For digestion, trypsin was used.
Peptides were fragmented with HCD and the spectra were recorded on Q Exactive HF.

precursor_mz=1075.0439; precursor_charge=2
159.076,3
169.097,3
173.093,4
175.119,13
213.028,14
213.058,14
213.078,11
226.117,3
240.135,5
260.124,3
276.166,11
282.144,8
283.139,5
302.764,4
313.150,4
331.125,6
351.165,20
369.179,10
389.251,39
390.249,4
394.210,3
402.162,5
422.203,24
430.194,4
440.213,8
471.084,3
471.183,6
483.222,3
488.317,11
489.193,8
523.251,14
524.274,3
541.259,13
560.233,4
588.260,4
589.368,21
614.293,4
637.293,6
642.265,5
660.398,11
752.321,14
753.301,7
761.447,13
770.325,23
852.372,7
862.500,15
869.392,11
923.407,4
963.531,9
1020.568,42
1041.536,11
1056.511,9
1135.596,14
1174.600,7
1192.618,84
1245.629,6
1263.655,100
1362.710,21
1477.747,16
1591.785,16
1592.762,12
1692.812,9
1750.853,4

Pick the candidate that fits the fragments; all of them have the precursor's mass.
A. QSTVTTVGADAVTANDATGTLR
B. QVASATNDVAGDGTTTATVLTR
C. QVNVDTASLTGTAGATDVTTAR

Final answer: B, QVASATNDVAGDGTTTATVLTR.

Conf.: confident
Matched peaks: AS internal = 159.076, AT internal = 173.093, y1 = 175.119, SAT internal = 260.124, y2 = 276.166, b3-NH3 = 282.144, TND internal = 331.125, b4-NH3 = 369.179, y3 = 389.251, ATND internal = 402.162, TNDV internal = 430.194, b5-NH3 = 440.213, y4 = 488.317, b6-NH3 = 541.259, y5 = 589.368, y6 = 660.398, y7 = 761.447, b8-NH3 = 770.325, y8 = 862.500, b9-NH3 = 869.392, y9 = 963.531, y10 = 1020.568, y11 = 1135.596, y12-H2O = 1174.600, y12 = 1192.618, y13-H2O = 1245.629, y13 = 1263.655, y14 = 1362.710, y15 = 1477.747, y16 = 1591.785, y17 = 1692.812